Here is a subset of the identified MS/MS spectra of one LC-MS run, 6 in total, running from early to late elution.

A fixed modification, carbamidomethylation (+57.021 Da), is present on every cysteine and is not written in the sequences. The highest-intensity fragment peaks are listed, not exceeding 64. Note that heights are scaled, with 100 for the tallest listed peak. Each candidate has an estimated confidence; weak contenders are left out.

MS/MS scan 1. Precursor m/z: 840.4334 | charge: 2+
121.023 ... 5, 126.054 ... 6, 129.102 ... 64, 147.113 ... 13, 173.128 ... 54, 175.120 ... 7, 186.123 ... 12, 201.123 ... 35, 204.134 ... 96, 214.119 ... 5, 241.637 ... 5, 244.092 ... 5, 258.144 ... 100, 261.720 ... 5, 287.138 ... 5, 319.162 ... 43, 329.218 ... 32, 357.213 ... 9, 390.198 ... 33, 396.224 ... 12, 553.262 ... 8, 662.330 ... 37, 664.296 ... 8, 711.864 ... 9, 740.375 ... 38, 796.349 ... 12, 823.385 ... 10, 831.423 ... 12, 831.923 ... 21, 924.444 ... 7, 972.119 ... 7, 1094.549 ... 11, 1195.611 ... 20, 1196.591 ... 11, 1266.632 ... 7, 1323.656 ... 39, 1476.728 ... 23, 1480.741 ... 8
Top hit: SLGVGATGLKDQYADGK, probability 99%
What each peak is:
  258.144 b(3)+
  204.134 y(2)+
  129.102 y(1)-H2O+
  173.128 a(2)+
  319.162 y(3)+
  1323.656 y(13)+
  740.375 y(15)++
  662.330 y(13)++
  201.123 b(2)+
  390.198 y(4)+
  329.218 a(4)+
  1476.728 b(15)+
  831.923 precursor-NH3++
  147.113 y(1)+
  796.349 y(7)+
  186.123 y(2)-H2O+
  831.423 precursor-H2O++
  396.224 b(5)-H2O+
  1094.549 y(10)+
  357.213 b(4)+
  711.864 y(14)++
  664.296 y(6)-NH3+
  553.262 y(5)+
  924.444 y(8)+
  1266.632 y(12)+
  244.092 int. DQ
  214.119 int. GVG

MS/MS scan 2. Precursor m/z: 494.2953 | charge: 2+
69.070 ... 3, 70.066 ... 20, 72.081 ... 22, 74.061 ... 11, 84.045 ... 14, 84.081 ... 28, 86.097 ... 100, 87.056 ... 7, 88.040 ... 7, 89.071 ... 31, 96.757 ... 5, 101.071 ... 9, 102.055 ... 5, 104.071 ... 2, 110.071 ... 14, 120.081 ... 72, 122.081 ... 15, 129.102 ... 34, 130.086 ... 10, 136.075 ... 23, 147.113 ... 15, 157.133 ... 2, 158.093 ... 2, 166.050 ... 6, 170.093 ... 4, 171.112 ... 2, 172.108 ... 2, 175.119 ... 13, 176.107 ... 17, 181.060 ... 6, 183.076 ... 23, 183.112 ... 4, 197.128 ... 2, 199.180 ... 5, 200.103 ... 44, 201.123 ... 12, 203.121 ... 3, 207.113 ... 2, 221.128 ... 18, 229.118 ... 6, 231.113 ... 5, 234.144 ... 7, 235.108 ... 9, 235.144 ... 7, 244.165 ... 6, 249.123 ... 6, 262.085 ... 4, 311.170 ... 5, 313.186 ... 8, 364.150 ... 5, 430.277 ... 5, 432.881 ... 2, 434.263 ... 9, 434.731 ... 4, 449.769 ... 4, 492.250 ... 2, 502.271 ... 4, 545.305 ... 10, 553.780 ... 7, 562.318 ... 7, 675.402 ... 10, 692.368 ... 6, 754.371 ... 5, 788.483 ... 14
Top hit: AQLLQSLSK, probability 99%
What each peak is:
  86.097 imm L/I
  200.103 b(2)+
  129.102 y(1)-H2O+
  84.081 imm K-NH3
  183.076 b(2)-NH3+
  147.113 y(1)+
  788.483 y(7)+
  84.045 imm Q-NH3
  675.402 y(6)+
  130.086 y(1)-NH3+
  434.263 y(4)+
  101.071 imm Q
  313.186 b(3)+
  562.318 y(5)+
  234.144 y(2)+
  449.769 y(8)-H2O++
  172.108 a(2)+

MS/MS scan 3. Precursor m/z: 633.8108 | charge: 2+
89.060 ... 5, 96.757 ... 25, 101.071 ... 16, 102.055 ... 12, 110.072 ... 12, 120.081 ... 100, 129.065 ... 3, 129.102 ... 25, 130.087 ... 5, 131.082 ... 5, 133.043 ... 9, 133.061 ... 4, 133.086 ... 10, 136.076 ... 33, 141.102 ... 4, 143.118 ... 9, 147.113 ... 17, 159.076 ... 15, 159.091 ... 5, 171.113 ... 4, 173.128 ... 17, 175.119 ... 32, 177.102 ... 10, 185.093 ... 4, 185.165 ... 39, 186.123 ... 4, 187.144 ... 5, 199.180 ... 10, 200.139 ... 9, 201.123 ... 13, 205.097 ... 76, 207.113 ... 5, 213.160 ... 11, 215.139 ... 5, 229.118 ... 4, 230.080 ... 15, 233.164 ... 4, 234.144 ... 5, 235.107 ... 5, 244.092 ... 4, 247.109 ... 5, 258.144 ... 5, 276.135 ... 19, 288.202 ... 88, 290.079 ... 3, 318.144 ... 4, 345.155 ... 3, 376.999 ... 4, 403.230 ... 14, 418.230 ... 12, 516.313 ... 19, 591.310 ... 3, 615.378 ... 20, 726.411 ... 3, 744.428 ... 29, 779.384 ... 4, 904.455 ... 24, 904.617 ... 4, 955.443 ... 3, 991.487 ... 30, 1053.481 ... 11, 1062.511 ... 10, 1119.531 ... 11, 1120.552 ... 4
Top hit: FGASCEVIDLR, probability 99%
What each peak is:
  120.081 imm F
  288.202 y(2)+
  205.097 b(2)+
  185.165 int. VI-CO
  175.119 y(1)+
  991.487 y(8)+
  744.428 y(6)+
  904.455 y(7)+
  615.378 y(5)+
  276.135 b(3)+
  516.313 y(4)+
  101.071 int. GA-CO
  159.076 int. AS
  403.230 y(3)+
  201.123 int. EV-CO
  102.055 imm E
  213.160 int. VI
  177.102 a(2)+
  133.043 imm C(cam)
  131.082 int. AS-CO
  229.118 int. EV
  129.065 int. GA
  345.155 b(4)-H2O+
  726.411 y(6)-H2O+
  290.079 int. CE

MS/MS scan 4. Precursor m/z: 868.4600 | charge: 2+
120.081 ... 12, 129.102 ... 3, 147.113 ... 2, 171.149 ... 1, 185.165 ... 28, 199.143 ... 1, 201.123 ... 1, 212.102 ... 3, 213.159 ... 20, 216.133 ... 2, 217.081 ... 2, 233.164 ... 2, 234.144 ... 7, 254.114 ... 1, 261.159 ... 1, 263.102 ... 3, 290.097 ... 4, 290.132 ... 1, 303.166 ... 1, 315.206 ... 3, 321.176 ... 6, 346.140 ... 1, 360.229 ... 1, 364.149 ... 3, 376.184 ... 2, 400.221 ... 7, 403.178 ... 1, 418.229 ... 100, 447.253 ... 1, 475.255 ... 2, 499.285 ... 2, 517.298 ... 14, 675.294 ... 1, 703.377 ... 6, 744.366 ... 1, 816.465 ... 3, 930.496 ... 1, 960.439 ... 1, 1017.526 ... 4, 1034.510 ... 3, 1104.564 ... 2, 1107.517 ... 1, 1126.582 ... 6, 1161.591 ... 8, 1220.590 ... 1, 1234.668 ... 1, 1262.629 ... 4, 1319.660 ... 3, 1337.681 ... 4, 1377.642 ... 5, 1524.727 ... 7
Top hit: SSDLVTFTEPLVSNVK, probability 90%
What each peak is:
  120.081 imm F
  290.097 b(3)+
  129.102 y(1)-H2O+
  147.113 y(1)+
  403.178 b(4)+
  447.253 y(4)+
  360.229 y(3)+
  1234.668 y(11)+
Probable co-eluting peptide: VLFDTGSSNLWVPSSK, 2+, precursor 868.95. Ions: b(2)+ 213.159, y(2)+ 234.144, y(3)+ 321.176, y(4)+ 418.229, b(4)+ 475.255, y(5)+ 517.298, y(6)+ 703.377, y(8)+ 930.496, b(10)+ 1034.510, y(10)+ 1104.564, y(11)+ 1161.591, b(11)+ 1220.590, y(12)+ 1262.629, b(12)+ 1319.660, y(14)+ 1524.727

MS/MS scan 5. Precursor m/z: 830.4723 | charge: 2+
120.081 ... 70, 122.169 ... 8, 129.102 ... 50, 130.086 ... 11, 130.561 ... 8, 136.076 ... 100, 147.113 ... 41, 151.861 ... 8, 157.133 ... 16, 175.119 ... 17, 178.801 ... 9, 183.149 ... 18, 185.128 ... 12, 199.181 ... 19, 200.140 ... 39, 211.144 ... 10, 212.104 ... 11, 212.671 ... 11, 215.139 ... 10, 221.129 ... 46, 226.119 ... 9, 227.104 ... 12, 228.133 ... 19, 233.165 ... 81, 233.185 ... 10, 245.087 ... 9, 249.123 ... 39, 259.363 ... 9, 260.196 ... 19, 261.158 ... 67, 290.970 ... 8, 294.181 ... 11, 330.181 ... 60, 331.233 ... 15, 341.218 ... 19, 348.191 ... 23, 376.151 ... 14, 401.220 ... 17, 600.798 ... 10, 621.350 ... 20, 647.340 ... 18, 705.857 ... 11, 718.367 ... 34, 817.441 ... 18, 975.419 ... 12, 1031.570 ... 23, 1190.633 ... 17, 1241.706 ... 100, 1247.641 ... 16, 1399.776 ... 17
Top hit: LFSAPLTLVASGNIEK, probability 98%
What each peak is:
  1241.706 y(12)+
  233.165 a(2)+
  120.081 imm F
  261.158 b(2)+
  330.181 b(3)-H2O+
  129.102 y(1)-H2O+
  147.113 y(1)+
  200.140 int. NI-CO
  718.367 y(7)+
  348.191 b(3)+
  1031.570 y(10)+
  621.350 y(12)++
  228.133 int. NI
  817.441 y(8)+
  647.340 y(6)+
  183.149 int. PL-CO
  1399.776 y(14)+
  401.220 b(4)-H2O+
  130.086 y(1)-NH3+
  215.139 int. LT
  211.144 int. PL

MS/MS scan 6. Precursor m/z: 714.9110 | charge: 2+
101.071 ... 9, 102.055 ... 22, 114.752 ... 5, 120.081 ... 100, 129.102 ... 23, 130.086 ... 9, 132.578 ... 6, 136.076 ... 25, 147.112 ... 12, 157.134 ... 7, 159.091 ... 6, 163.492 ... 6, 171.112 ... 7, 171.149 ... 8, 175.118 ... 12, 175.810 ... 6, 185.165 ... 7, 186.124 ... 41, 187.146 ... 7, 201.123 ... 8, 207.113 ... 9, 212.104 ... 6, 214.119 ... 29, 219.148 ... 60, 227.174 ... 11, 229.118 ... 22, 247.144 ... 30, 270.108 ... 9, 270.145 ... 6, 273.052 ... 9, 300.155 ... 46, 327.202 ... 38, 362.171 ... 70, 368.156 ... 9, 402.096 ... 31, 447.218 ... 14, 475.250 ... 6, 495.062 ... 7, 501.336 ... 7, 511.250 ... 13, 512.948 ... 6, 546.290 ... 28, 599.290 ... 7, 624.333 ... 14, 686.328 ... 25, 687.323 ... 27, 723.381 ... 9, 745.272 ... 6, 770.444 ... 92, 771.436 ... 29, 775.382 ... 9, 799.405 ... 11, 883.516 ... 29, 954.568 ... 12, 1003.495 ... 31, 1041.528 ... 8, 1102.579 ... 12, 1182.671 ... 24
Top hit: FVDLAIPGDQLLK, probability 99%
What each peak is:
  120.081 imm F
  770.444 y(7)+
  362.171 b(3)+
  219.148 a(2)+
  300.155 int. DLA
  247.144 b(2)+
  883.516 y(8)+
  546.290 b(5)+
  1182.671 y(11)+
  129.102 y(1)-H2O+
  229.118 int. DL
  624.333 int. PGDQLL
  511.250 int. PGDQL
  954.568 y(9)+
  147.112 y(1)+
  227.174 int. LL
  270.108 int. PGD
  101.071 imm Q
  130.086 y(1)-NH3+
  201.123 int. DL-CO
  501.336 y(4)+
  475.250 b(4)+

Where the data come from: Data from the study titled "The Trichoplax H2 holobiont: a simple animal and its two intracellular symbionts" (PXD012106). The analysed material came from Trichoplax sp. H2. Metaproteomics of whole Trichoplax H2 animals hosting two intracellular bacterial symbionts. Pooled samples of 10 or 30 individuals were analysed to characterise symbiont physiology. No experimental contrast between conditions is designed. Sample conditions: material: whole animals. The digesting enzyme was trypsin. Recorded with HCD fragmentation (instrument: Q Exactive).